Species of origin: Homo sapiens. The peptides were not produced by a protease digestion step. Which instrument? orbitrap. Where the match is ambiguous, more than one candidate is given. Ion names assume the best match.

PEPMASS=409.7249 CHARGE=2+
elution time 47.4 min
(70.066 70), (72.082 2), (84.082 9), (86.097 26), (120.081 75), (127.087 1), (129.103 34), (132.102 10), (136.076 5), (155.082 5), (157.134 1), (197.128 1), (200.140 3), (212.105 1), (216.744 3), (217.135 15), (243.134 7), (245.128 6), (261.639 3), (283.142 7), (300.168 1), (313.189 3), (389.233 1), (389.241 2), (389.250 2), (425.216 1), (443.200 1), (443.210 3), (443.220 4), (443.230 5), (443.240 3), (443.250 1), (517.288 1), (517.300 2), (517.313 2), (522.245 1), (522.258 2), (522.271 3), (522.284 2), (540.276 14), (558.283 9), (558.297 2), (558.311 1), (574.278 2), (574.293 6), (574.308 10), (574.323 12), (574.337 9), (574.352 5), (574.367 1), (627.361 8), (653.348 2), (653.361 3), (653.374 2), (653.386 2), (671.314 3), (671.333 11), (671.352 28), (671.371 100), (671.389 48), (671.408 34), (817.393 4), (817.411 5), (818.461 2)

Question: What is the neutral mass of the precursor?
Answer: It comes to 817.435 Da, via (m/z − 1.00728) × 2.

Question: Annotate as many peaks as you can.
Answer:
132.102,y1
389.241,y3
517.300,y5
574.323,y6
671.371,y7
245.128,b2
243.134,y2-H2O
443.250,y4-NH3
653.361,y7-H2O
217.135,a2
127.087,internal PG-CO
155.082,internal PG
200.140,internal AK
212.105,internal PGG
283.142,internal PGGA
540.276,internal PGGAKE
70.066,imm(P)
84.082,imm(K-NH3)
86.097,imm(L/I)
120.081,imm(F)

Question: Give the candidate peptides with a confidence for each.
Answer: FPGGAKEL, probability 0.99

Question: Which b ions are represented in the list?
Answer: b2.

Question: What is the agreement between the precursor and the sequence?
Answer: That is an error of +2.2 ppm, since the calculated m/z is 409.7240.

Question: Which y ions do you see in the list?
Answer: y1, y3, y5, y6 and y7.

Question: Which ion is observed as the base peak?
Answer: The signal at m/z 671.371 is annotated y7: the last 7 residues (PGGAKEL), charge 1+.